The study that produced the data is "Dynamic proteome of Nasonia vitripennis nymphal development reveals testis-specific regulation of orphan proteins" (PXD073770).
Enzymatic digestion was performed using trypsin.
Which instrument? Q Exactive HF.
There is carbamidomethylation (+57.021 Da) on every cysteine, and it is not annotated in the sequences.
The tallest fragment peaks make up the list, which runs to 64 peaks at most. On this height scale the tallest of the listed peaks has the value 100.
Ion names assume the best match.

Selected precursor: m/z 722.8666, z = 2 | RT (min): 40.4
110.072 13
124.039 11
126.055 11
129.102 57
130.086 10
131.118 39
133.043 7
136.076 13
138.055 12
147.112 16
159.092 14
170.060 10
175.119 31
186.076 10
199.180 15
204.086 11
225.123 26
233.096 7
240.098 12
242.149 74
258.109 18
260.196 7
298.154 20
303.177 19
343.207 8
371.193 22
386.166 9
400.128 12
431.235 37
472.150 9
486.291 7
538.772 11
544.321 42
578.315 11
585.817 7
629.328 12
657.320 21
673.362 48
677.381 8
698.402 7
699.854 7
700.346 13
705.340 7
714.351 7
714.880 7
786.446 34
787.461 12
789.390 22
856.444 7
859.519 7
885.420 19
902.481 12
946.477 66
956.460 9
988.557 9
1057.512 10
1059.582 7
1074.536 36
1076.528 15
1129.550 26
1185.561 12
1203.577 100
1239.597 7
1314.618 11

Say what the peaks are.
175.119 y1+ +R, 303.177 y2+ +Q, 431.235 y3+ +Q, 544.321 y4+ +L, 673.362 y5+ +E, 786.446 y6+ +L, 946.477 y7+ +C, 1074.536 y8+ +Q, 1203.577 y9+ +E, 242.149 b2+ +LQ, 371.193 b3+ +E, 1057.512 y8-NH3+, 1185.561 y9-H2O+, 1314.618 y10-NH3+, 657.320 y10-H2O++, 225.123 b2-NH3+, 714.351 precursor-NH3++, 240.098 internal QE-H2O, 258.109 internal QE, 386.166 internal QEQ, 133.043 imm C(cam)

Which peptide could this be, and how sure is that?
LQEQCLELQQR
Probability: 99%
Competing matches: none in contention

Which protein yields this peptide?
Dynactin subunit 1 (A0A7M7QIN3), residues 574 to 584; it is shared, with other genes numbering 7.

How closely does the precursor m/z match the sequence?
The computed m/z is 722.8643; the error is therefore +3.2 ppm.